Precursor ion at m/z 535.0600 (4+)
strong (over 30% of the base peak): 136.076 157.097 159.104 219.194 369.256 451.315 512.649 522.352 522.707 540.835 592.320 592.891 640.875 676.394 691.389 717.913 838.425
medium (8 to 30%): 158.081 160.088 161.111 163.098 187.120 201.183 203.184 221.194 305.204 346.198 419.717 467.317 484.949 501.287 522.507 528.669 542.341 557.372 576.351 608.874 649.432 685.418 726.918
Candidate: [iTRAQ8plex]-K[iTRAQ8plex]PVM[Oxidation]AEATYAK[iTRAQ8plex] (very high)
Modifications: an iTRAQ 8-plex tag on the N-terminus, an iTRAQ 8-plex tag on K1, oxidation on M4 and an iTRAQ 8-plex tag on K11; Monoisotopic mass: 2136.2381 Da; Explained intensity: 41%; Backbone bonds with an ion: 9 of 10; Neutral mass: 2136.211 Da
Explained peaks:
y1: 451.315
imm Y: 136.076
b8-H2O(2+): 717.913
y2: 522.352
b1(2+): 369.256
b7(2+): 676.394
b4(2+): 540.835
b6(2+): 640.875
y3: 685.418
b8(2+): 726.918
b3(2+): 467.317
b5(2+): 576.351

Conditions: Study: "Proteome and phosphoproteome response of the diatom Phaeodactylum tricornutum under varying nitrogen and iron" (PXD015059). Organism(s): Phaeodactylum tricornutum. Measured on LTQ Orbitrap Velos.